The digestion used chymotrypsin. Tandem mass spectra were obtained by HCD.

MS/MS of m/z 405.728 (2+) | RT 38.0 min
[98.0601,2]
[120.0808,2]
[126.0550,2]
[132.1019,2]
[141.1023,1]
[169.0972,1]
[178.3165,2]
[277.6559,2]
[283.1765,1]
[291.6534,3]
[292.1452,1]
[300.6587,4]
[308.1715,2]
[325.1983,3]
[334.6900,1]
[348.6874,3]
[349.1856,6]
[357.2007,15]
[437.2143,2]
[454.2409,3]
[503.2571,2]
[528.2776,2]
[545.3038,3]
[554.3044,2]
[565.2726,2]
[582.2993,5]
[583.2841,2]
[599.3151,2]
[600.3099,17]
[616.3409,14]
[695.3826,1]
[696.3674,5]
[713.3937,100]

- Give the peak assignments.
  [(132.1019, "y_1"), (545.3038, "y_4"), (616.3409, "y_5"), (713.3937, "y_6"), (357.2007, "y_6 2+"), (528.2776, "y_4-NH3"), (599.3151, "y_5-NH3"), (695.3826, "y_6-H2O"), (696.3674, "y_6-NH3"), (348.6874, "y_6-NH3 2+"), (141.1023, "int PA-CO"), (169.0972, "int PA"), (325.1983, "int PAR"), (454.2409, "int PARE"), (582.2993, "int PAREQ")]

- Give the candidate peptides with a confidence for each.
  PPAREQL
ID confidence: 0.99

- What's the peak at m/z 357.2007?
  At m/z 357.2007 the ion is y_6 2+, which denotes the last 6 residues (PAREQL), charge 2+.

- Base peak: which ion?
  For m/z 713.3937, the assignment is y_6: the last 6 residues (PAREQL), charge 1+.